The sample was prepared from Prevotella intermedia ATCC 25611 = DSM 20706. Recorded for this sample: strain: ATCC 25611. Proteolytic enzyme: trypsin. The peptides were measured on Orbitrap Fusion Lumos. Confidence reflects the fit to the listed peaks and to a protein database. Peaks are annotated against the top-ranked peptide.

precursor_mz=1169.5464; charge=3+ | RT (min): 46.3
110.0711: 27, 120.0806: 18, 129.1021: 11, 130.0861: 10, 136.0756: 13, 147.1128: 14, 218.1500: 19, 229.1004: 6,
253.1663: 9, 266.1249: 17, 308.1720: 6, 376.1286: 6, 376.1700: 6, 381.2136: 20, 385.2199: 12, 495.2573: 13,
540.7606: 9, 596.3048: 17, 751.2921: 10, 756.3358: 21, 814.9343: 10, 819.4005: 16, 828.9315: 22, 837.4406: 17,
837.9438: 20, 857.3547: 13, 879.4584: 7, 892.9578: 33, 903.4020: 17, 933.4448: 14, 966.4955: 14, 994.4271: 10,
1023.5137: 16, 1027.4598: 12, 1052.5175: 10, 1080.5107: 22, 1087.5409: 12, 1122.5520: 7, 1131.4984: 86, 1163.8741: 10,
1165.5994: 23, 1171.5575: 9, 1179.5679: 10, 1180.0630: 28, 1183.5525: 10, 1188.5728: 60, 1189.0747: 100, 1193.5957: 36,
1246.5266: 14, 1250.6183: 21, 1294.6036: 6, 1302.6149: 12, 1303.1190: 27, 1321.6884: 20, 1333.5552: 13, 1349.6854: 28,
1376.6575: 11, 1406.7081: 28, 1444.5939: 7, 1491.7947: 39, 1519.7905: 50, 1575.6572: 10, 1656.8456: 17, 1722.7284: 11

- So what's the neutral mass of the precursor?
  By the relation M = (m/z − 1.00728) × 3, M is 3505.617 Da.

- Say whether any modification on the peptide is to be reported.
  Yes, record carbamidomethylation on C25.

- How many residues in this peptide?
  The peptide has 30 residues.

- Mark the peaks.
  110.0711 [imm(H)] | 120.0806 [imm(F)] | 129.1021 [y_1-18] | 130.0861 [y_1-17] | 136.0756 [imm(Y)] | 147.1128 [y_1] | 218.1500 [y_2] | 229.1004 [internal PM] | 253.1663 [b_2-17] | 266.1249 [internal HQ] | 308.1720 [internal GIH] | 376.1286 [internal C(cam)TN] | 376.1700 [internal PMF] | 381.2136 [y_3] | 385.2199 [b_3] | 495.2573 [y_4] | 540.7606 [b_9^2] | 596.3048 [y_5] | 751.2921 [internal PMFC(cam)TN] | 756.3358 [y_6] | 819.4005 [b_7] | 828.9315 [b_15^2] | 892.9578 [b_16^2] | 903.4020 [y_7] | 933.4448 [b_8] | 966.4955 [b_17^2] | 994.4271 [y_16^2] | 1023.5137 [b_18^2] | 1052.5175 [a_9] | 1080.5107 [b_9] | 1087.5409 [b_19^2] | 1122.5520 [b_20-17^2] | 1131.4984 [y_9] | 1163.8741 [precursor-17^3] | 1165.5994 [a_10] | 1179.5679 [b_21-18^2] | 1180.0630 [b_21-17^2] | 1188.5728 [b_21^2] | 1189.0747 [b_21^2 isotope] | 1193.5957 [b_10] | 1246.5266 [y_10] | 1250.6183 [b_11] | 1302.6149 [b_23^2] | 1303.1190 [b_23^2 isotope] | 1321.6884 [a_12] | 1333.5552 [y_11] | 1349.6854 [b_12] | 1406.7081 [b_13] | 1444.5939 [y_12-17] | 1491.7947 [a_14] | 1519.7905 [b_14] | 1575.6572 [y_13] | 1656.8456 [b_15] | 1722.7284 [y_14]

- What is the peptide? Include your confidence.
  LRDTFGENFIGVGIHQFNQSDPMFC(cam)TNYAK, probability 0.99